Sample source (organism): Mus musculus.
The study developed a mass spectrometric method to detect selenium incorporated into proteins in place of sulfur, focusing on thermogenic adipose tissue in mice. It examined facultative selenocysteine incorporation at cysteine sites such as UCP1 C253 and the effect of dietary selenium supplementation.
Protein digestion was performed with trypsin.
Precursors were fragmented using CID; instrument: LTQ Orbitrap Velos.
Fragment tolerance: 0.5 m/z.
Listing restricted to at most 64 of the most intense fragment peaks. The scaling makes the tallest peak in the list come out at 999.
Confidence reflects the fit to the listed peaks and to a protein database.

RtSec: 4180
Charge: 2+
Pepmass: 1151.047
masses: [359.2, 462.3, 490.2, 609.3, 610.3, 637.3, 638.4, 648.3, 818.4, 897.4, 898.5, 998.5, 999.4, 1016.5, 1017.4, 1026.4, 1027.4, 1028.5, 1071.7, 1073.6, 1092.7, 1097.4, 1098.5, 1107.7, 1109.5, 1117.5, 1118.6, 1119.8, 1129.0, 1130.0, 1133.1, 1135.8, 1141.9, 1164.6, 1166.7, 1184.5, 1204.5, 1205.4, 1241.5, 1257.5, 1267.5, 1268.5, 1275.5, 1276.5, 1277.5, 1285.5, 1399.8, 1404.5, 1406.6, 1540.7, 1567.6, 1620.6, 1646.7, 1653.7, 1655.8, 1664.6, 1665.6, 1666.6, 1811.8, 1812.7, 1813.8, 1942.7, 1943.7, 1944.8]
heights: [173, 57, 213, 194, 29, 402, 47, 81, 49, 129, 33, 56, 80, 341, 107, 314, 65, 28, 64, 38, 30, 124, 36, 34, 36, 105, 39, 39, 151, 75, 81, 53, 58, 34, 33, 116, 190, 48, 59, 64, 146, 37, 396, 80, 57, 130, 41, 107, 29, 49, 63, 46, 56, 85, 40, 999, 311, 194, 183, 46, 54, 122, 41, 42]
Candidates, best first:
- [+229.1629]-EMFPYEASTPTGISASC[+125.0477]R 0.99
PTMs: a TMT 6/10/11-plex tag on the N-terminus and N-ethylmaleimide on C17
Chemical formula: C97[13C]4H154N23[15N]O33S2
Species: Mus musculus
Observed mass: 2300.079 Da
Order not shown by the fragments: M2-F3, P10-T11, S14-R18
Fragment matches: [(1664.6, "y15"), (637.3, "b3"), (1275.5, "y12"), (1016.5, "y9"), (1026.4, "b6"), (1665.6, "y15 13C"), (490.2, "y3 or b2"), (609.3, "a3"), (1204.5, "y11"), (1811.8, "y16 or b15"), (359.2, "b1"), (1267.5, "b9-H2O"), (1285.5, "b9"), (897.4, "b5"), (1097.4, "b7"), (1942.7, "y17"), (1184.5, "b8"), (1017.4, "y9 13C"), (1404.5, "y13"), (1117.5, "y10"), (1653.7, "b13"), (648.3, "y5"), (999.4, "y9-NH3"), (1276.5, "y12 13C"), (1027.4, "b6 13C"), (1567.6, "y14"), (1141.9, "p-H2O 2+"), (1646.7, "y15-H2O"), (818.4, "y7"), (1540.7, "b12"), (1205.4, "y11 13C"), (1943.7, "y17 13C"), (1118.6, "y10 13C"), (1268.5, "b9-H2O 13C"), (1098.5, "b7 13C"), (898.5, "b5 13C")]